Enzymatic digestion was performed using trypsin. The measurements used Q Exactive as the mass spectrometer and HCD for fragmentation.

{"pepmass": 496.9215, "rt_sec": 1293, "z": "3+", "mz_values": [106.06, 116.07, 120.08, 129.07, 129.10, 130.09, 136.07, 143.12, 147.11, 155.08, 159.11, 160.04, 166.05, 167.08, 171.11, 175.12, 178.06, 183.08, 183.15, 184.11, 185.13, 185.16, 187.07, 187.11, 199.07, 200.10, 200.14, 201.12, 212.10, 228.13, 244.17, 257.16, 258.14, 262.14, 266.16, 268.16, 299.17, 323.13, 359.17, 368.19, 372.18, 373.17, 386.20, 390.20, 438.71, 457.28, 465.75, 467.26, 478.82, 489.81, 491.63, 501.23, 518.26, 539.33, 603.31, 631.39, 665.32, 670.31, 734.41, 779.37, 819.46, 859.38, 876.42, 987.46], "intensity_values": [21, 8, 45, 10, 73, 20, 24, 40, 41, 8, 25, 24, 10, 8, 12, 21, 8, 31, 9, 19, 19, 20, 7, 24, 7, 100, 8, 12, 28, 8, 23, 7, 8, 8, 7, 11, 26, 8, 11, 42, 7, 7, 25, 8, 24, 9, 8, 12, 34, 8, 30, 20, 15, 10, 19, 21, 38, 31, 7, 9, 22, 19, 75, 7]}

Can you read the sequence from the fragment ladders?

The precursor ion (m/z 496.9215, charge 3+) has a neutral mass of 1487.743 Da.

y-ion series, C-terminus onward, starting at 19.018 (water plus a proton):
y1 147.11: +128.09 = K
y2 262.14: +115.03 = D
y3 390.20: +128.06 = Q
y4 518.26: +128.06 = Q
y5 665.32: +147.06 = F
y6 779.37: +114.05 = N
y7 876.42: +97.05 = P
From the final y ion to the full peptide (MH+): 612.33 = unidentified residues

b ladder, starting at 1.007 for a proton, read from the N-terminus:
b2 200.10: +199.09 = a gap that could be A + Q
b3 299.17: +99.07 = V
b4 386.20: +87.03 = S

Joining the ladders at b 386.20 and y 876.42: 227.14 = a gap that could be A + R, or L/I + N, or Q + V

That gives [199.09]VS[227.14]PNFQQDK; these steps do not settle the rest.

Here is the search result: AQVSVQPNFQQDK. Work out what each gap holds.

AQ weighs 199.096, for the gap of 199.09.
VQ weighs 227.127, for the gap of 227.14.
The whole peptide comes to 1487.737 Da, against 1487.743 measured.

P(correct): 0.99
Peak assignments: y1 at 147.11; y2 at 262.14; y3 at 390.20; y4 at 518.26; y5 at 665.32; y6 at 779.37; y7 at 876.42; y7^2 at 438.71; b2 at 200.10; b3 at 299.17; b4 at 386.20; y1-H2O at 129.10; y1-NH3 at 130.09; y3-H2O at 372.18; y3-NH3 at 373.17; y4-NH3 at 501.23; b2-NH3 at 183.08; b4-H2O at 368.19; b5-H2O at 467.26; int(VS-CO) at 159.11; int(PN-CO) at 184.11; int(VS) at 187.11; int(QV-CO) at 200.14; int(PN) at 212.10; int(QV) at 228.13; int(PNF) at 359.17; immonium F at 120.08